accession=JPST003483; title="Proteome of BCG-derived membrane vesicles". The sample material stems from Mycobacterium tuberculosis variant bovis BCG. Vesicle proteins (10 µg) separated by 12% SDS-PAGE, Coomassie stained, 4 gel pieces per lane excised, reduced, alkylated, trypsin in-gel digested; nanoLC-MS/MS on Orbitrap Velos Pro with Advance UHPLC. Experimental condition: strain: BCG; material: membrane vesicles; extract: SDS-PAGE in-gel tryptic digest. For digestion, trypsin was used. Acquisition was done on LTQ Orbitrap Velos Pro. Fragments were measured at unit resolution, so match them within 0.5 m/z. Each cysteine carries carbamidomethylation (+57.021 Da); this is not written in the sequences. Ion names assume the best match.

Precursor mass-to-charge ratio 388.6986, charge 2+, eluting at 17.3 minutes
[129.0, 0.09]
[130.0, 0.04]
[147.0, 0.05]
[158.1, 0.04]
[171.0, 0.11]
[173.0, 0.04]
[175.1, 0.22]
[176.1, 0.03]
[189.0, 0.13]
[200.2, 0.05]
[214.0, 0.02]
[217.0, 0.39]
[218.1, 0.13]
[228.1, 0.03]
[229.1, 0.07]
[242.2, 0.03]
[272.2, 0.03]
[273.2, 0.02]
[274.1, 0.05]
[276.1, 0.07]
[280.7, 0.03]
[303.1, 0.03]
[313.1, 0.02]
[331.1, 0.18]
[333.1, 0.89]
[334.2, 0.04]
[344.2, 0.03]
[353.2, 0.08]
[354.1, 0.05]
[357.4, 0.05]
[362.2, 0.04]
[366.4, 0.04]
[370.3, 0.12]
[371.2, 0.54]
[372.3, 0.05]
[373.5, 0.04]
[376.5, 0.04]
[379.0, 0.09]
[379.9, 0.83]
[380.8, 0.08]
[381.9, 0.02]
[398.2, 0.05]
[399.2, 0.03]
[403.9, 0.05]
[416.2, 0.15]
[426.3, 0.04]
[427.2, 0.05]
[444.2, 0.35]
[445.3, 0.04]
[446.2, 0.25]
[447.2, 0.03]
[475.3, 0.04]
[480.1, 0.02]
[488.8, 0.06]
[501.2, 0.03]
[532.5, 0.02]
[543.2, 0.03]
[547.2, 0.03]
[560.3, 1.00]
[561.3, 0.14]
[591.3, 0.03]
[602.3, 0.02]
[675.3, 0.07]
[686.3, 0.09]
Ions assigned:
y1 +R 175.1
y2 +T 276.1
y3 +G 333.1
y4 +L 446.2
y5 +N 560.3
y6 +D 675.3
b2 +TD 217.0
b3 +N 331.1
b4 +L 444.2
b5 +G 501.2
b6 +T 602.3
y5-NH3 543.2
b3-H2O 313.1
b4-NH3 427.2
a2 189.0
a3 303.1
a4 416.2
precursor-H2O++ 379.9
b4 M+1 445.3
y4 M+1 447.2
y5 M+1 561.3
Likeliest peptide: TDNLGTR - near certain
Elemental formula: C30H53N11O13 | Monoisotopic mass: 775.3824 Da | Precursor mass error: +0.3 ppm | Bond coverage: 6 of 6 | Observed mass: 775.383 Da